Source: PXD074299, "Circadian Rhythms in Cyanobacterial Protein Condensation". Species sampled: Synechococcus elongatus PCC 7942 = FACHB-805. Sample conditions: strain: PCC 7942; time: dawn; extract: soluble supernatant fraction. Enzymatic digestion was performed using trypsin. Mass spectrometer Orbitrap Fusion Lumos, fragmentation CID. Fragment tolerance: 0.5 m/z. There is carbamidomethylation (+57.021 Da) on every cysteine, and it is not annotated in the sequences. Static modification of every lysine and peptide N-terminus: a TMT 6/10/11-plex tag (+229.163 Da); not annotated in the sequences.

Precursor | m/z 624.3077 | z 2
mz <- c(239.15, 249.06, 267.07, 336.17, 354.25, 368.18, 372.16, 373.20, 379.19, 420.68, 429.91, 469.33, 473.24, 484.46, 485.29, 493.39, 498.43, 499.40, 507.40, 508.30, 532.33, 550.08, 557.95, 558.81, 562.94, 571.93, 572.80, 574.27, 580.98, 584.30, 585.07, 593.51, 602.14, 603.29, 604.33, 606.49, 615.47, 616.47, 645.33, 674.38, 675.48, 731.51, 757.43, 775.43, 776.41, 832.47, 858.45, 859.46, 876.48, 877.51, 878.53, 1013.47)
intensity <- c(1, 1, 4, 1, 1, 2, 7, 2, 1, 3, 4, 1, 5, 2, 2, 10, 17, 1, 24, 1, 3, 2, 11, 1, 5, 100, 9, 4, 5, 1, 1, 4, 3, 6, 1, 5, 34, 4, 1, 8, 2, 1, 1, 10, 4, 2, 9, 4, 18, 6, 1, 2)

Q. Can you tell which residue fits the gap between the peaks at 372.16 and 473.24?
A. The step is 101.08; threonine (T) has residue mass 101.05 and matches it.

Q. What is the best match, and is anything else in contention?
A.
* SSGAAATTHES (prob. 99%)

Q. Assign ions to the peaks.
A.
  571.93 b10++
  615.47 prec-H2O++
  507.40 b9++
  876.48 b8
  498.43 b9-H2O++
  775.43 b7
  858.45 b8-H2O
  674.38 b6
  372.16 y3
  603.29 b5
  877.51 b8 13C
  473.24 y4
  776.41 b7 13C
  574.27 y5
  532.33 b4
  675.48 b6 13C
  373.20 y3 13C
  604.33 b5 13C

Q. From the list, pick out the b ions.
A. b4, b5, b6, b7, b8, b9 and b10.

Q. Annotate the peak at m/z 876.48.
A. Identity of m/z 876.48: b8 - the first 8 residues (SSGAAATT), charge 1+.

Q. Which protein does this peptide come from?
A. Phosphoribosylamine--glycine ligase (purD, Q31PR4), residues 423 to 433.